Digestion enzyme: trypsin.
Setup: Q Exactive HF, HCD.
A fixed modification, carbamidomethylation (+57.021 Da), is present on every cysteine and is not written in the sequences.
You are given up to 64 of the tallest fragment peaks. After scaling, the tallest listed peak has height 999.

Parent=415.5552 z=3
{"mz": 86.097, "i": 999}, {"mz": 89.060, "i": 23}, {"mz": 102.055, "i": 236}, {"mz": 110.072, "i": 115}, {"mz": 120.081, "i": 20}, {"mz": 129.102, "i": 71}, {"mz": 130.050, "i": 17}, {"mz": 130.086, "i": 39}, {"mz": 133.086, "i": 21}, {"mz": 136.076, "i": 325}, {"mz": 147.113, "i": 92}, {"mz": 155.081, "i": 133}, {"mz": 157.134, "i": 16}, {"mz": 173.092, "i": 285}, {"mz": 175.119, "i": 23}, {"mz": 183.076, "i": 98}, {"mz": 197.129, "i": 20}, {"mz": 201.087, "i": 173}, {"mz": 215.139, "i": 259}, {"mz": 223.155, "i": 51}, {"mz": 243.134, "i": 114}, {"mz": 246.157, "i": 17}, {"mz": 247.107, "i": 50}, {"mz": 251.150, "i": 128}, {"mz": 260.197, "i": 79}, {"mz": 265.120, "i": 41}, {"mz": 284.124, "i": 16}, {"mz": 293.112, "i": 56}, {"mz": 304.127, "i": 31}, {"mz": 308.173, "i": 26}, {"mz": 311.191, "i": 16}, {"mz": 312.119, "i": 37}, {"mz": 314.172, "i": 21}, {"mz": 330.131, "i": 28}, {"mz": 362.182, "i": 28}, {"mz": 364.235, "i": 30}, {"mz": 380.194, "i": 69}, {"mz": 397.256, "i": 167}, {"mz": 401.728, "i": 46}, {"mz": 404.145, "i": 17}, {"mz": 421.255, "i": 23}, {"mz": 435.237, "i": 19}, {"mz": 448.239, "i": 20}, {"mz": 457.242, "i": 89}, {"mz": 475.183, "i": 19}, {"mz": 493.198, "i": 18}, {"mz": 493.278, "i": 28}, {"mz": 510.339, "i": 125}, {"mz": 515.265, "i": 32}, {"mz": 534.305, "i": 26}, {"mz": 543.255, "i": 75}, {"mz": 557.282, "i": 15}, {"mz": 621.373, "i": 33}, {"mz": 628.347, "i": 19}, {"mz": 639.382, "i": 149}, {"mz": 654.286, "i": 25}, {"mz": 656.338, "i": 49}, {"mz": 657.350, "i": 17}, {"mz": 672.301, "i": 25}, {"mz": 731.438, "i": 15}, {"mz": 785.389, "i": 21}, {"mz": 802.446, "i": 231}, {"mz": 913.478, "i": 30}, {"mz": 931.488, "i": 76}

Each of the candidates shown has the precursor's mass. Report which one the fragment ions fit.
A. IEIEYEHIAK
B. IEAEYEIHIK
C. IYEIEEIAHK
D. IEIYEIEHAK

IEAEYEIHIK, choice B. The b and y ions that match come to 2 for A, 10 for B, 1 for C and 2 for D.

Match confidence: 99%
Ions assigned: 86.097 Imm-L/I, 102.055 Imm-E, 110.072 Imm-H, 129.102 y1-H2O, 130.086 y1-NH3, 136.076 Imm-Y, 147.113 y1, 173.092 int(EA-CO), 183.076 int(EA-H2O), 201.087 int(EA), 215.139 a2, 223.155 int(IH-CO), 243.134 b2, 251.150 int(IH), 260.197 y2, 265.120 int(EY-CO), 293.112 int(EY), 311.191 y5-H2O++, 312.119 int(EAE-H2O), 314.172 b3, 330.131 int(EAE), 362.182 int(EIH-H2O), 364.235 int(IHI), 380.194 int(EIH), 397.256 y3, 401.728 y6++, 457.242 y7-H2O++, 493.278 int(EIHI), 510.339 y4, 543.255 int(YEIH), 557.282 y9-H2O++, 621.373 y5-H2O, 639.382 y5, 802.446 y6, 913.478 y7-H2O, 931.488 y7